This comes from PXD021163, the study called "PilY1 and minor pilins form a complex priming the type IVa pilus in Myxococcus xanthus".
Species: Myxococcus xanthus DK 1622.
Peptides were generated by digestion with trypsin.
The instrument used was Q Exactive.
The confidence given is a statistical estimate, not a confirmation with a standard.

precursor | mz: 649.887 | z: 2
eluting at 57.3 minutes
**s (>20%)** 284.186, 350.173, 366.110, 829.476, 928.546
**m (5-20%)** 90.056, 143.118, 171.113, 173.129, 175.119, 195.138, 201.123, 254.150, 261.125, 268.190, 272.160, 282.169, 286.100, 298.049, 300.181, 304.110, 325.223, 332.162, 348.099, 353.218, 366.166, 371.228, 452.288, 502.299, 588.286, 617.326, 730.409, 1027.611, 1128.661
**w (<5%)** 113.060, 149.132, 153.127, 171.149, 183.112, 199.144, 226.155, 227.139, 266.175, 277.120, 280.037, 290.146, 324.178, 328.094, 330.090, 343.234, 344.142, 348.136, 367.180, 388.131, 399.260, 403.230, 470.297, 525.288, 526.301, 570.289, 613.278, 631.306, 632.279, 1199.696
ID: VATVVVLDVLDR, probability 99%
Modified residues: none
Formula: C58H103N15O18
Matched intensity: 38%
Taxon: Myxococcus xanthus
Order taken from the database: none
Peaks accounted for: 175.119 is y1 | 290.146 is y2 | 403.230 is y3 | 502.299 is y4 | 617.326 is y5 | 730.409 is y6 | 829.476 is y7 | 928.546 is y8 | 1027.611 is y9 | 1128.661 is y10 | 1199.696 is y11 | 171.113 is b2 | 272.160 is b3 | 371.228 is b4 | 470.297 is b5 | 254.150 is b3-H2O | 353.218 is b4-H2O | 452.288 is b5-H2O | 143.118 is a2 | 343.234 is a4 | 399.260 is int. TVVV